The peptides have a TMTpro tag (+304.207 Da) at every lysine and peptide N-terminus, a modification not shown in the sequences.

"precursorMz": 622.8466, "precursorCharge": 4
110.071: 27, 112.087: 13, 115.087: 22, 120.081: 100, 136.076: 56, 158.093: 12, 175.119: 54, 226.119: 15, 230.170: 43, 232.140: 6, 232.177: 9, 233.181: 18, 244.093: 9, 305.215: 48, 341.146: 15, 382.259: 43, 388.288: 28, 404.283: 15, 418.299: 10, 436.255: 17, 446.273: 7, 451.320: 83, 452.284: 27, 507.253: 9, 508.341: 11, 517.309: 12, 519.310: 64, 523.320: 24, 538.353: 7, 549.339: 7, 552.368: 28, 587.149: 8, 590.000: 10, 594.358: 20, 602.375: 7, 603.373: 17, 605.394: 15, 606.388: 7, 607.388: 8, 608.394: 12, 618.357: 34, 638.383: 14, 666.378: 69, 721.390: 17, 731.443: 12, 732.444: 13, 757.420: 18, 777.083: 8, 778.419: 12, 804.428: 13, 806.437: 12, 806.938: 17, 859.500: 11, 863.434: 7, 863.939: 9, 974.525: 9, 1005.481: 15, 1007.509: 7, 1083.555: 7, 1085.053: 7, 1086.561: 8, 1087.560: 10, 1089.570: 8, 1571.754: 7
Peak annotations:
* 112.087 = R-17 immonium
* 120.081 = F immonium
* 158.093 = y_1-17
* 175.119 = y_1
* 305.215 = cleaved tag
* 382.259 = y_4(2+)
* 436.255 = b_1
* 549.339 = b_2
* 590.000 = y_13(3+)
* 721.390 = b_4
* 863.434 = b_13(2+)
* 863.939 = b_13(2+)+i
Candidate sequences:
#1 MLGN(deam)GRLEALCFDGVKR 0.50
#2 other 0.50
Observed mass: 2487.357 Da

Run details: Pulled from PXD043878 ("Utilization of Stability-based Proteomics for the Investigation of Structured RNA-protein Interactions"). Organism: Homo sapiens. Sample details: strain: LNCaP; material: nuclear lysate. The digest was prepared with trypsin. Spectra from Orbitrap Exploris 480, fragmentation method HCD.